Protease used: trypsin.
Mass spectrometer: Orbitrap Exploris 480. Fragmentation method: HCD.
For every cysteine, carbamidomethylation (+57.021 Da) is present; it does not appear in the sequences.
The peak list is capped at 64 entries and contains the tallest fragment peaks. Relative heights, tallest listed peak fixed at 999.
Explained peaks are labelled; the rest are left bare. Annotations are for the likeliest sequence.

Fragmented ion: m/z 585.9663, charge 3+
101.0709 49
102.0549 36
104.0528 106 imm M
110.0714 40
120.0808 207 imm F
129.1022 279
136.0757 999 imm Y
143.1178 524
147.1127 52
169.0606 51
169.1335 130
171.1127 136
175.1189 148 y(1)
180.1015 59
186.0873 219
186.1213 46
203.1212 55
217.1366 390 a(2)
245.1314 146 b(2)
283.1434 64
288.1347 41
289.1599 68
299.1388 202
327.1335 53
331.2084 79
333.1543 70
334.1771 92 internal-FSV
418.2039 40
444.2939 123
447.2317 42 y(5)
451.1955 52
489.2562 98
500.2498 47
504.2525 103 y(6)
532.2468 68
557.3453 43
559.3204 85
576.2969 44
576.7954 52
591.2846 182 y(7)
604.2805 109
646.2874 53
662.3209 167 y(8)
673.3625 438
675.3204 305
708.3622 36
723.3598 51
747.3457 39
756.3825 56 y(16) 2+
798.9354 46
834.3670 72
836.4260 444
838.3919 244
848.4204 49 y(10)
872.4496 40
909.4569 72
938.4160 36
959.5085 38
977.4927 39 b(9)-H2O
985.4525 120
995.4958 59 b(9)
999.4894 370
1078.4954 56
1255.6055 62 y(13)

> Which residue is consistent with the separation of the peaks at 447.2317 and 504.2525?
The peaks are 57.0208 apart, matching glycine (G) with residue mass 57.0215.

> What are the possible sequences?
MLAGKPYFSVASGGGTGR 99%
Looks chimeric with: IMVDFKGDKVQPFSTNNENR [z=4] - 289.1599 y(2), 418.2039 y(3), 532.2468 y(4), 646.2874 y(5), 834.3670 y(7), 1078.4954 y(9)